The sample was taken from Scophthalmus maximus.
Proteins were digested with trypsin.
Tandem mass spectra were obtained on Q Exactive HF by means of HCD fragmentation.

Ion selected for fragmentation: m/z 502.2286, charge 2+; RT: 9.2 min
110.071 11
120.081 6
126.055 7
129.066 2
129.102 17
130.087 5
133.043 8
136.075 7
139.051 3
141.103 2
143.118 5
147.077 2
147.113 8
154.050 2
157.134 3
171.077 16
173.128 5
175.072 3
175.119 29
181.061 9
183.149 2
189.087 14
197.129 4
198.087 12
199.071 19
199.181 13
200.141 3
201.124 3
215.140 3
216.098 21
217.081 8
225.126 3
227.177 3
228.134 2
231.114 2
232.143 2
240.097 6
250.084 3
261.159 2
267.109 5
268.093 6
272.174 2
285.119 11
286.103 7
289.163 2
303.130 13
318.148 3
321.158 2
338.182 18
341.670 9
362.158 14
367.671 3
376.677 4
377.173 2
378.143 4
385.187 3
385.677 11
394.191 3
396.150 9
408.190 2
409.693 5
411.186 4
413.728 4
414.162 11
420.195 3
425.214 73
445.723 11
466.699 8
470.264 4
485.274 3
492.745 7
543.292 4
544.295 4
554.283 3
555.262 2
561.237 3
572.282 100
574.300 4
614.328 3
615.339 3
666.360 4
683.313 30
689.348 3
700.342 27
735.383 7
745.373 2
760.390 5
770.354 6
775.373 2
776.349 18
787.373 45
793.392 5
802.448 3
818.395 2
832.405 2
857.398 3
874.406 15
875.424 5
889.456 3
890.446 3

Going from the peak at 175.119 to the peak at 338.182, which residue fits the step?
The gap amounts to 163.063; the matching residue is tyrosine (Y) at residue mass 163.063.

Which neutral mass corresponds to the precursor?
Neutral mass = 2 × (m/z − 1.00728) = 1002.443 Da.

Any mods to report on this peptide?
Negative.

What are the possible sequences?
ESSQFSYR
Match confidence: very strong, 99%
Other candidates: nothing close

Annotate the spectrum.
y_4 = 572.282 | y_3 = 425.214 | y_6 = 787.373 | y_5-NH3 = 683.313 | y_1 = 175.119 | y_5 = 700.342 | SQ internal = 216.098 | b_2-H2O = 199.071 | y_2 = 338.182 | y_7 = 874.406 | a_2 = 189.087 | SSQ internal = 303.130 | SQ-H2O internal = 198.087 | y_6-NH3 2+ = 385.677 | b_4-H2O = 414.162 | SSQ-H2O internal = 285.119 | y_5-H2O 2+ = 341.670 | b_2 = 217.081 | immonium Y = 136.075 | b_3-H2O = 286.103 | immonium F = 120.081 | y_6-NH3 = 770.354 | y_6-H2O 2+ = 385.187 | y_6 2+ = 394.191 | SS internal = 175.072 | y_3-NH3 = 408.190 | SS-CO internal = 147.077 | y_4-NH3 = 555.262 | y_2-NH3 = 321.158

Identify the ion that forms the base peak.
At m/z 572.282 the ion is y_4, which denotes the last 4 residues (FSYR), charge 1+.

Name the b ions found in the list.
b2.